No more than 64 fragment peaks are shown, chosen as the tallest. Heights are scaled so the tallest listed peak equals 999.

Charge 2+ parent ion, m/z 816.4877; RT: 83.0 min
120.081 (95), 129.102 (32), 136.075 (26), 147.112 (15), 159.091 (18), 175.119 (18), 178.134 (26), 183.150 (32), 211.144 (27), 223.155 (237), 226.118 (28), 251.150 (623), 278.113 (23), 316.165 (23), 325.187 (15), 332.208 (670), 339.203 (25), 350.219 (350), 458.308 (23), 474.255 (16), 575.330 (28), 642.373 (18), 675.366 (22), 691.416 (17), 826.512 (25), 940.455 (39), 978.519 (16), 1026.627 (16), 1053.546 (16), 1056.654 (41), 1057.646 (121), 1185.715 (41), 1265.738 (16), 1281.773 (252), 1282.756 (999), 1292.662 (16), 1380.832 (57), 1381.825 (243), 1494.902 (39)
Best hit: HLVPGAPFLLQ(deam)ALVR [0.95]
Modified residues: deamidation on Q11; Elemental formula: C78H126N20O18; Calculated mass: 1630.9559 Da; Backbone bonds with an ion: 6 of 14; Observed mass: 1630.961 Da; Order taken from the database: P4-A6, P7-Q11, A12-V14
Fragment matches: imm. F (120.081) | y1 (175.119) | a2 (223.155) | internal PGA (226.118) | b2 (251.150) | internal APF (316.165) | internal VPGA (325.187) | b3-H2O (332.208) | b3 (350.219) | y4 (458.308) | b6 (575.330) | y13++ (691.416) | y9 (1057.646) | y12 (1282.756) | y13 (1381.825) | y14 (1494.902)

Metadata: The material is from Homo sapiens. The sample: material: depleted plasma; treatment: adalimumab; clinical group: axial spondyloarthritis, non-responder. Cleavage enzyme: trypsin. The experiment used Q Exactive HF as its mass spectrometer.